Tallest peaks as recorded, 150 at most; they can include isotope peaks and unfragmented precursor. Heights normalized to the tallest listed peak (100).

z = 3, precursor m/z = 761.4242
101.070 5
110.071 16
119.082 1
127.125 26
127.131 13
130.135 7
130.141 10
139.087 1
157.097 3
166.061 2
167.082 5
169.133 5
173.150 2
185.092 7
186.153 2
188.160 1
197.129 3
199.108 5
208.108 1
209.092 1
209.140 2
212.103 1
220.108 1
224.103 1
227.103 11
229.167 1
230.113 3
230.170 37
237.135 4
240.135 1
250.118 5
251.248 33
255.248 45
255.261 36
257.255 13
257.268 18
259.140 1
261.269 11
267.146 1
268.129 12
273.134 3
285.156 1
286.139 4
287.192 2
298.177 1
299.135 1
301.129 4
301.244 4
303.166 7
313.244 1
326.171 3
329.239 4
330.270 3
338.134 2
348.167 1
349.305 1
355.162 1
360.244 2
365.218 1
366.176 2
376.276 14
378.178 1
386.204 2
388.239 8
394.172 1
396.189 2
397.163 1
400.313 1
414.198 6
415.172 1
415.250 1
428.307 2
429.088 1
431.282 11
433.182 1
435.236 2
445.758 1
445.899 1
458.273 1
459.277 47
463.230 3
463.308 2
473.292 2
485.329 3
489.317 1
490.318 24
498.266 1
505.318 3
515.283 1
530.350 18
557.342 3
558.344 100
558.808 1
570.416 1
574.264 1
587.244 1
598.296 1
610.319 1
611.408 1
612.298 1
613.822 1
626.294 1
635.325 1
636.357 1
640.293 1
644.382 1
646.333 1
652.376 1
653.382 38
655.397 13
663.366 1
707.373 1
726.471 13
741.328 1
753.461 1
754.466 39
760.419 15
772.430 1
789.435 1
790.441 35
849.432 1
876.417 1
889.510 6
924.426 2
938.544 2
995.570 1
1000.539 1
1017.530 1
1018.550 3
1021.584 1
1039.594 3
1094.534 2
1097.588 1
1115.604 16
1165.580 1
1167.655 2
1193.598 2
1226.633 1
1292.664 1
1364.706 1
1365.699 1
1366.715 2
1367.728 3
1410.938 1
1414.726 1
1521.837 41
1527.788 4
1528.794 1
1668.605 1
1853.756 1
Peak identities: y1 +K(tmt) (376.276), y2 +N (490.318), y3 +Y (653.382), y4 +H (790.441), y5 +V (889.510), y6 +E (1018.550), y7 +P (1115.604), b1 +(tmt)-G (287.192), b2 +T (388.239), b3 +A (459.277), b4 +V (558.344), b5 +P (655.397), b6 +V (754.466), b8 +PS (938.544), b9 +T (1039.594), b10 +Q (1167.655), y2-NH3 (473.292), y3-NH3 (636.357), y4-H2O (772.430), y6-H2O (1000.539), y7-H2O (1097.588), y8-NH3 (1226.633), y8-NH3²⁺ (613.822), y10-NH3 (1414.726), y10-H2O²⁺ (707.373), b9-H2O (1021.584), a2 (360.244), a3 (431.282), a4 (530.350), a6 (726.471), int PS-CO (157.097), int PS-H2O (167.082), int VP-CO (169.133), int PS (185.092), int VP (197.129), int PE-CO (199.108), int PE-H2O (209.092), int VH-CO (209.140), int TQ-H2O (212.103), int PE (227.103), int TQ (230.113), int VH (237.135), int PST-H2O (268.129), int HY-CO (273.134), int PST (286.139), int HY (301.129), int PEV (326.171), int EVH-H2O (348.167), int QPE (355.162), int EVH (366.176), int PSTQ (414.198), int HYN (415.172), int PEVH (463.230), int PVPSTQ (610.319), int PEVHY (626.294), int PSTQPE (640.293), imm(Q) (101.070), imm(H) (110.071), whole tag (230.170), reporter (127.125), reporter (127.131), reporter (130.135), reporter (130.141)
Peptide matches: {"(tmt)-GTAVPVPSTQPEVHYNK(tmt)": 0.99}
Modified residues: a TMT 6/10/11-plex tag on the N-terminus and a TMT 6/10/11-plex tag on K17
Monoisotopic mass: 2281.2472 Da
Neutral mass: 2281.251 Da
Cleavage: one end was not made by the enzyme
Order not fixed by the main ion series: P7-S8

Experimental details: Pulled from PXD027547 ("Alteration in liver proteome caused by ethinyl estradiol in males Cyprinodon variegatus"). The biological material was derived from Cyprinodon variegatus. Protein digestion was performed with trypsin. Acquisition instrument: LTQ Orbitrap Elite.